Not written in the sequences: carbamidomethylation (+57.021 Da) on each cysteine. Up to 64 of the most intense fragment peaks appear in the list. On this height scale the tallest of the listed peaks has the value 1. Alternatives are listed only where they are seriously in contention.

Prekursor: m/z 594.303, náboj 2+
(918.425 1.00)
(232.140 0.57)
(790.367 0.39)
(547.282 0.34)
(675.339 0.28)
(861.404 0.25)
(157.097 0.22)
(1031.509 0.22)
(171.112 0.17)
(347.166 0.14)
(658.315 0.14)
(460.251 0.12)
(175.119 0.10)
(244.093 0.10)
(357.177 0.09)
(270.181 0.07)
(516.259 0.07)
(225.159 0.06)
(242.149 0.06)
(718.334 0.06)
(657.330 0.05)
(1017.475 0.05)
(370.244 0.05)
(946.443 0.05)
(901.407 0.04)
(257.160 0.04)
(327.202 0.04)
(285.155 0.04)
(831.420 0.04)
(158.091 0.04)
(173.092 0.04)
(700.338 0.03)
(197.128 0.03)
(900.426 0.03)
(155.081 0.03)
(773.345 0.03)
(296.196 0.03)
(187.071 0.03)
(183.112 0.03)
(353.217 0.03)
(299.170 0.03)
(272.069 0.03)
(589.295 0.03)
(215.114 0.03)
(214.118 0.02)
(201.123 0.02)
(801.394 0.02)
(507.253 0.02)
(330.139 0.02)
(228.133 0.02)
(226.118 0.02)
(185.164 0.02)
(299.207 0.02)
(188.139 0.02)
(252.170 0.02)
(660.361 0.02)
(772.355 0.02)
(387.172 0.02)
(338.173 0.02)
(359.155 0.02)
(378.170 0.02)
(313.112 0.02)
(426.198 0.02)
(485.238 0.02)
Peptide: GVLGADQSIDGR
How sure: 99%
Mods: none
Elemental formula: C48H82N16O19
Monoisotopic mass: 1186.5942 Da
Intensity explained: 84%
Bonds covered: 10 of 11
Protein match: Cytochrome c domain-containing protein (SPOA0039, Q5LLJ8)
Species: Ruegeria pomeroyi
Fragment annotation: 918.425 is y9, 232.140 is y2, 790.367 is y7, 547.282 is y5, 675.339 is y6, 861.404 is y8, 157.097 is b2, 1031.509 is y10, 171.112 is internal-LG, 347.166 is y3, 658.315 is y6-NH3, 460.251 is y4, 175.119 is y1, 244.093 is internal-DQ, 357.177 is internal-LGAD, 270.181 is b3, 516.259 is y10++, 242.149 is internal-LGA, 657.330 is y6-H2O, 901.407 is y9-NH3, 327.202 is b4, 158.091 is y1-NH3, 773.345 is y7-NH3, 187.071 is internal-AD, 183.112 is internal-SI-H2O, 215.114 is y2-NH3, 201.123 is internal-SI, 507.253 is y10-H2O++, 330.139 is y3-NH3, 299.207 is a4, 252.170 is b3-H2O, 772.355 is y7-H2O, 387.172 is y7-NH3++, 338.173 is y6++

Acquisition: Species listed for the study: Alteromonas macleodii and Ruegeria pomeroyi DSS-3. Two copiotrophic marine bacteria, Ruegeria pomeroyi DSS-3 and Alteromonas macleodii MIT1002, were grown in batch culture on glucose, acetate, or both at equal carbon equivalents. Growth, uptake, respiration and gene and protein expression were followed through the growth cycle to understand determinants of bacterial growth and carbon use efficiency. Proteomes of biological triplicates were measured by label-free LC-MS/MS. Proteolytic enzyme: trypsin. Measurements were performed with Orbitrap Fusion as the instrument.